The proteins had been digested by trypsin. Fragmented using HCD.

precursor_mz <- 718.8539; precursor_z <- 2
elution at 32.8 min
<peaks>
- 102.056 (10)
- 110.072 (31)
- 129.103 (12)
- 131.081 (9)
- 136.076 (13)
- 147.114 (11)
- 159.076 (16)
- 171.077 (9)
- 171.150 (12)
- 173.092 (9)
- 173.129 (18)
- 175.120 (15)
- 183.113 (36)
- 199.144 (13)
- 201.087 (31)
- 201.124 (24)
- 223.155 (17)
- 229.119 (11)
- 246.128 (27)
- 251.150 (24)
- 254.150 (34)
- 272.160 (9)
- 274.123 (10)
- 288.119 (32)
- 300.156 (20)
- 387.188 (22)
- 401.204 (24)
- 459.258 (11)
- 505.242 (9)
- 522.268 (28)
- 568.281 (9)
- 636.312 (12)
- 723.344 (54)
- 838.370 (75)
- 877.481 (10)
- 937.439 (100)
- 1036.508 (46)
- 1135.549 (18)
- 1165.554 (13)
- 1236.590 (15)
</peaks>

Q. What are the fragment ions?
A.
ion	m/z
y1+	175.120
y4+	522.268
y5+	636.312
y6+	723.344
y7+	838.370
y8+	937.439
y9+	1036.508
y10+	1165.554
y11+	1236.590
b2+	201.124
b3+	272.160
b4+	401.204
y4-NH3+	505.242
b2-H2O+	183.113
b3-H2O+	254.150
a2+	173.129
internal SA-CO	131.081
internal SA	159.076
internal VV-CO	171.150
internal AE-CO	173.092
internal VV	199.144
internal AE	201.087
internal EV	229.119
internal SAE	288.119
internal AEV	300.156
internal SAEV	387.188
imm E	102.056
imm Y	136.076

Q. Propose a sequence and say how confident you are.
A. LSAEVVDSNPYSR (firm, 99%)